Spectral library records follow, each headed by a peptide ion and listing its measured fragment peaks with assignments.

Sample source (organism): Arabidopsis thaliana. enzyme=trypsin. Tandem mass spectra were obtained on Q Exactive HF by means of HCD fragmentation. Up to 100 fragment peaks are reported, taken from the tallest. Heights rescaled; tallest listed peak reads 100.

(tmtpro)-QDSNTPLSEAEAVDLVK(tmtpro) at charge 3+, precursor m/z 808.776
102.06/5 (immonium E), 120.08/4, 136.08/3, 143.12/3 (internal-AV-CO), 155.08/2, 171.11/3 (internal-AV), 173.09/4 (internal-EA-CO), 175.12/2, 183.08/3 (internal-EA-H2O), 183.15/13 (internal-PL-CO),
199.07/4 (internal-SE-H2O), 201.09/18 (internal-EA), 201.12/3 (internal-LS), 211.14/11 (internal-PL), 215.10/2 (internal-VD), 217.08/8 (internal-SE), 229.12/2 (internal-DL), 230.17/11, 232.18/2, 270.11/3 (internal-SEA-H2O),
272.12/6 (internal-AEA), 280.17/16 (internal-PLS-H2O), 286.14/5 (internal-AVD), 288.12/10 (internal-SEA), 298.18/9 (internal-PLS), 305.21/7 (cleaved tag), 312.12/3 (internal-EAE-H2O), 328.19/2 (internal-VDL), 330.13/3 (internal-EAE), 381.21/4,
388.29/4, 399.15/2, 399.22/3 (internal-TPLS), 402.71/2, 409.21/17, 416.71/12, 417.16/5 (internal-SEAE), 425.71/19, 427.22/8 (internal-PLSE), 433.27/9 (b1),
450.32/4, 451.24/2, 451.32/98 (y1), 451.73/3, 452.23/3, 465.24/11, 470.19/2, 474.24/6, 480.24/2, 488.20/3,
498.26/6 (internal-PLSEA), 521.78/6, 530.78/9, 548.30/11 (b2), 549.38/3, 550.39/56 (y2), 556.29/6, 556.78/4, 565.30/4, 565.79/3,
574.30/5, 599.30/3, 609.29/3, 620.81/6, 621.30/6, 627.30/10 (internal-PLSEAE), 629.81/9, 635.33/7 (b3), 638.82/2, 663.47/21 (y3),
665.33/5, 674.34/6, 698.34/6, 721.38/2 (a4), 729.86/2, 731.36/2 (b4-H2O), 749.37/25 (b4), 763.42/2, 778.50/35 (y4), 806.41/6,
822.43/8 (a5), 832.41/17 (b5-H2O), 849.42/4, 850.29/2, 850.33/2, 850.42/100 (b5), 877.57/11 (y5), 912.43/2, 948.60/5 (y6), 1032.57/4 (a7),
1043.54/2 (b7-NH3), 1060.56/24 (b7), 1062.58/2, 1077.65/3 (y7), 1129.61/4, 1147.59/6 (b8), 1148.62/3, 1258.65/2, 1276.66/6, 1347.67/3 (b10)
Reliability: 99%

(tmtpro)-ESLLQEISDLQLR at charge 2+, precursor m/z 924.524
101.07/8 (immonium Q), 102.06/9 (immonium E), 110.07/6, 114.28/5, 116.07/5, 120.08/33, 136.08/25, 155.08/5, 158.09/5 (y1-NH3), 159.08/5,
159.09/10, 169.10/4, 169.13/9, 175.12/31 (y1), 183.15/5, 185.09/5, 187.07/4, 197.13/48, 199.11/6, 201.09/5,
201.12/9, 210.02/5, 211.14/6, 213.09/9, 216.10/4, 227.10/15, 229.12/6, 230.17/27, 232.18/6, 242.15/7,
258.11/5, 270.11/6, 282.22/7, 284.12/4, 300.15/10, 301.79/6, 305.21/23 (cleaved tag), 310.21/54, 326.17/5, 367.16/8,
369.18/4, 388.29/11, 390.16/4, 395.30/10, 404.28/13, 406.26/8 (a1), 418.30/10, 420.24/4, 423.30/17, 425.24/5,
434.26/20 (b1), 450.32/5, 451.32/67, 521.29/9 (b2), 522.36/6, 529.35/49 (y4), 538.32/89, 548.37/4, 550.39/10, 564.40/10,
606.38/5 (a3), 607.41/5, 609.36/47, 614.42/12, 634.37/15 (b3), 638.39/5, 662.38/26, 704.46/5, 710.37/7, 731.41/5 (y6),
747.46/12 (b4), 754.48/5, 834.44/5, 844.49/9 (y7), 875.52/7 (b5), 931.48/8, 932.50/4, 968.51/5, 973.54/4 (y8), 1004.56/11 (b6),
1010.53/12, 1011.52/12, 1028.53/100, 1101.61/6, 1127.63/16, 1214.69/7, 1240.71/6, 1311.76/4, 1319.73/6, 1414.79/8 (y12),
1415.82/6, 1426.78/5, 1674.93/4, 1675.94/6, 1687.93/4, 1688.92/9, 1689.91/11, 1690.91/17, 1691.92/25, 1692.92/30
Reliability: 99%